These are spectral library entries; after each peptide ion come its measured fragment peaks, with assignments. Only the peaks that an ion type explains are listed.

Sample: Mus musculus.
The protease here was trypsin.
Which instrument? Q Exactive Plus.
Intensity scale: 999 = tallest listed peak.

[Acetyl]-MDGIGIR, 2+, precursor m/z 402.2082
	86.0969=999 (Imm-L/I)
	88.0399=82 (Imm-D)
	104.0532=484 (Imm-M)
	143.1178=31 (internal GI-CO)
	146.0634=637 (a1)
	158.0925=60 (y1-NH3)
	171.1125=31 (internal GI)
	174.0583=380 (b1)
	175.1190=414 (y1)
	288.2025=331 (y2)
	289.0851=139 (b2)
	515.3298=245 (y5)
	612.3451=31 (y6-H2O)
	613.3311=42 (y6-NH3)
	630.3560=618 (y6)
Probability: 0.90